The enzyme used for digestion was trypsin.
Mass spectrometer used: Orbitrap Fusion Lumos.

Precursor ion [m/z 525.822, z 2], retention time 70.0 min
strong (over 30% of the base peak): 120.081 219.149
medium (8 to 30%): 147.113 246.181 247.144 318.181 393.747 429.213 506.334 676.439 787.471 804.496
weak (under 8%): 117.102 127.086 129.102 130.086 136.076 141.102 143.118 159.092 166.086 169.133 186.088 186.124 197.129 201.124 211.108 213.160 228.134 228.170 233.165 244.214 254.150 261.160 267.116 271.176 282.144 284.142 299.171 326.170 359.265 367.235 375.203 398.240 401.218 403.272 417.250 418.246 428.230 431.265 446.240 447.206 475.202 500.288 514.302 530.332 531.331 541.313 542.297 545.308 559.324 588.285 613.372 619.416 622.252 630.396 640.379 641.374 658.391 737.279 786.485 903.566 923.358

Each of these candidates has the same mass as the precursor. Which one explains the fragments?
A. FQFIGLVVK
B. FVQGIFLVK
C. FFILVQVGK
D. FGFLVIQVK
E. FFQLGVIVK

B, peptide FVQGIFLVK.

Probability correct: 99%
Peaks accounted for: imm(F) = 120.081, y1-H2O = 129.102, y1-NH3 = 130.086, y1 = 147.113, internal QG = 186.088, internal LV = 213.160, a2 = 219.149, internal VQ = 228.134, y2-H2O = 228.170, internal IF-CO = 233.165, y2 = 246.181, b2 = 247.144, internal IF = 261.160, internal QGI = 299.171, internal GIF = 318.181, y3 = 359.265, b3 = 375.203, internal VQGI = 398.240, internal GIFL = 431.265, internal QGIF = 446.240, y4 = 506.334, b5 = 545.308, y5 = 619.416, y6 = 676.439, y7-NH3 = 787.471, y7 = 804.496, y8 = 903.566